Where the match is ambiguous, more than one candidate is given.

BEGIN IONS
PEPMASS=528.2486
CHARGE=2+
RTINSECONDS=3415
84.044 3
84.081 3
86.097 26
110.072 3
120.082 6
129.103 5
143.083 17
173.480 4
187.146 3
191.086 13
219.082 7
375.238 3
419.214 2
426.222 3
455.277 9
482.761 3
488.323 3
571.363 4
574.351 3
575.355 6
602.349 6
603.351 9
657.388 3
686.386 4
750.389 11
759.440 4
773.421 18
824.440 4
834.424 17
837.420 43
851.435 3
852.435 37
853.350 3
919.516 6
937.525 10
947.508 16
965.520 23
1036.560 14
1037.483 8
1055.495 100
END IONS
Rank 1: SMSDM[+15.9949]LRSL
Conf.: confident
Modified residues: oxidation on M5
Error: +3.7 ppm
Intensity explained: 50%
Cleavages seen: 4 of 8
Neutral mass: 1054.483 Da
Fragment annotation:
| m/z | ion |
|---|---|
| 86.097 | imm(L/I) |
| 191.086 | a2 |
| 219.082 | b2 |
| 375.238 | y3 |
| 419.214 | y7^2 |
| 488.323 | y4 |
| 571.363 | y5-CH4SO |
| 686.386 | y6-CH4SO |
| 750.389 | y6 |
| 773.421 | y7-CH4SO |
| 837.420 | y7 |
| 1055.495 | prec |

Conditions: Sample from Homo sapiens. Which protease was used? None; the peptides were measured undigested. The mass spectrometer used for acquisition was Orbitrap Fusion.